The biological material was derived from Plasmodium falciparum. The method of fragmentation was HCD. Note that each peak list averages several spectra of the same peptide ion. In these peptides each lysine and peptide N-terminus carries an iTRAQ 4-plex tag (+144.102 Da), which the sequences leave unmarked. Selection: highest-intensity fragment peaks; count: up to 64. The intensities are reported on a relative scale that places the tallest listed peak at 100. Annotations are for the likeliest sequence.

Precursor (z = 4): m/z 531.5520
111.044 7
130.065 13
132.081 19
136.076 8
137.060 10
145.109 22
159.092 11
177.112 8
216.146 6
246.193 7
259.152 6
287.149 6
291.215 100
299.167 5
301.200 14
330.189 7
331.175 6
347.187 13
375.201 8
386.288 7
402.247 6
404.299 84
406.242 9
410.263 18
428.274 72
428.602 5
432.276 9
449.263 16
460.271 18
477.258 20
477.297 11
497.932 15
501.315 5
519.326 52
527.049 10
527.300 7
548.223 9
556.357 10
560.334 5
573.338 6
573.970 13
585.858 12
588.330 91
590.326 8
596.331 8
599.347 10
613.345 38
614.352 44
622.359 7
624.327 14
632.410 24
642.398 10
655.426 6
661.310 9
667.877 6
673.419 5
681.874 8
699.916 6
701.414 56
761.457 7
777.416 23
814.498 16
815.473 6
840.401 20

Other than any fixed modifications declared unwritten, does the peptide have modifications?
None.

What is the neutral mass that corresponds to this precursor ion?
Applying (m/z − 1.00728) × 4 yields 2122.179 Da.

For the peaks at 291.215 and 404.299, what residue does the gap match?
A difference of 113.084 is observed; it matches leucine or isoleucine (L/I), residue mass 113.084.

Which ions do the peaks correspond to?
ion	m/z
y_1	291.215
y_2	404.299
y_3	519.326
b_8^2	613.345
y_4	632.410
intact tag	145.109
b_3	477.258
b_6	840.401
int(KH)	410.263
a_3	449.263
b_10^3	497.932
b_4	624.327
b_12^3	573.970
y_7^2	585.858
prec-18^4	527.049
y_8^2	642.398
b_9^2	681.874
a_4	596.331
prec-17^4	527.300
b_2	330.189
y_5	761.457
y_2-18	386.288
y_9^2	699.916
b_1	259.152
y_8^3	428.602
y_3-18	501.315

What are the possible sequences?
NAFFTDIKHEIDLK
Match confidence: confident